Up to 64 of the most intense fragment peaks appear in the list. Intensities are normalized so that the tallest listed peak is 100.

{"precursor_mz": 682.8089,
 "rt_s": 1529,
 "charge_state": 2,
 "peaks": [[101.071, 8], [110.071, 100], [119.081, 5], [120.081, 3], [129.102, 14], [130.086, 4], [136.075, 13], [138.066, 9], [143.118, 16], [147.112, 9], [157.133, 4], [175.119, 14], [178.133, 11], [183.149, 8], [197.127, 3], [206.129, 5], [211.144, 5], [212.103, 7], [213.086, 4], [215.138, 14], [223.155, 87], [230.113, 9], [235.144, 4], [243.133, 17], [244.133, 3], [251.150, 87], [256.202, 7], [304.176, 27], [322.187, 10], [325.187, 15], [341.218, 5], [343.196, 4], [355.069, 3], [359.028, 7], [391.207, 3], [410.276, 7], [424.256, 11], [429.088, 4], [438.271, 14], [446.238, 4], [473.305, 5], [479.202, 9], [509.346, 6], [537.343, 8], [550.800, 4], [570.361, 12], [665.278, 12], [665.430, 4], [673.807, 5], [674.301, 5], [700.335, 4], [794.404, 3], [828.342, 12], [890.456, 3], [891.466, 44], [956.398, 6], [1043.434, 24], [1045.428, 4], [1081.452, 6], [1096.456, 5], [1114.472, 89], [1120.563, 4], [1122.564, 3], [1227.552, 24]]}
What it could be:
1. HLASQYWGC(+57.02)SR, 99%
Modified residues: carbamidomethylation on C9; Formula: C59H85N19O17S; Theoretical neutral mass: 1363.6092 Da; Precursor error: -4.3 ppm; Source protein: TBC1 domain family member 9B (TBC1D9B, Q66K14); Residues: 831-841; Species: Homo sapiens; Precursor neutral mass: 1363.603 Da; Residues the ladder does not order: G8-S10
Peak assignments:
- 175.119: y1 +R
- 479.202: y4 +GC(+57.02)S
- 665.278: y5 +W
- 828.342: y6 +Y
- 956.398: y7 +Q
- 1043.434: y8 +S
- 1114.472: y9 +A
- 1227.552: y10 +L
- 251.150: b2 +HL
- 322.187: b3 +A
- 700.335: b6 +SQY
- 1096.456: y9-H2O
- 304.176: b3-H2O
- 391.207: b4-H2O
- 223.155: a2
- 673.807: precursor-H2O^2
- 674.301: precursor-NH3^2
- 101.071: imm Q
- 110.071: imm H
- 136.075: imm Y

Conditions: The material is from Homo sapiens. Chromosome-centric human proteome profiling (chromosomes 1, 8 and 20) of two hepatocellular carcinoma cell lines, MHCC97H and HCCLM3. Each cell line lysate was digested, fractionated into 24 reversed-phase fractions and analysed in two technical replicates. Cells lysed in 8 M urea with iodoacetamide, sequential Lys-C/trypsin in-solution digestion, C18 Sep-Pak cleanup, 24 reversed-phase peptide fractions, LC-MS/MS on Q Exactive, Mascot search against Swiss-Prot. Experimental condition: run type: fraction series; strain: MHCC97H; material: cells; health: hepatocellular carcinoma; method: Q Exactive, data-dependent LC-MS/MS. Ions fragmented via HCD.